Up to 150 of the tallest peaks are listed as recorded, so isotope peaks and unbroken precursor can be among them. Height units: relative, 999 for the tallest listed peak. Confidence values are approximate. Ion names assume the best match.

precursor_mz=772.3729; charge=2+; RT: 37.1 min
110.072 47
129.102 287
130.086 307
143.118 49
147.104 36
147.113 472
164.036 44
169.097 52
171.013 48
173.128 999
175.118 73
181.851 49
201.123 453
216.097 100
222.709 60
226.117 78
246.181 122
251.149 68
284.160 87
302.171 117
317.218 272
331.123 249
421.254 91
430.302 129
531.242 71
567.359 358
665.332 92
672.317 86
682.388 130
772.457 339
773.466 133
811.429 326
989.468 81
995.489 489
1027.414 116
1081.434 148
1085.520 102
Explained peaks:
y1: 147.113
y2: 246.181
y3: 317.218
y4: 430.302
y5: 567.359
y6: 682.388
y7: 811.429
y1-H2O: 129.102
y1-NH3: 130.086
b2-H2O: 226.117
internal-LTS-H2O: 284.160
internal-LTS: 302.171
internal-HLAV: 421.254
imm. H: 110.072
Proposed peptide: [Carbamyl]-SLTSDWEDHLAVK (confidence 0.99)
Modifications: carbamylation on the N-terminus; Formula: C67H102N18O24; Intensity explained: 42%; Cleavages seen: 7 of 12; From protein: Putative heat shock protein HSP 90-beta-3 (HSP90AB3P, Q58FF7); Protein's organism: Homo sapiens; Residues the ladder does not order: S1-W6

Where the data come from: The sample was sourced from Homo sapiens. Digestion: trypsin. Spectra were acquired by HCD fragmentation.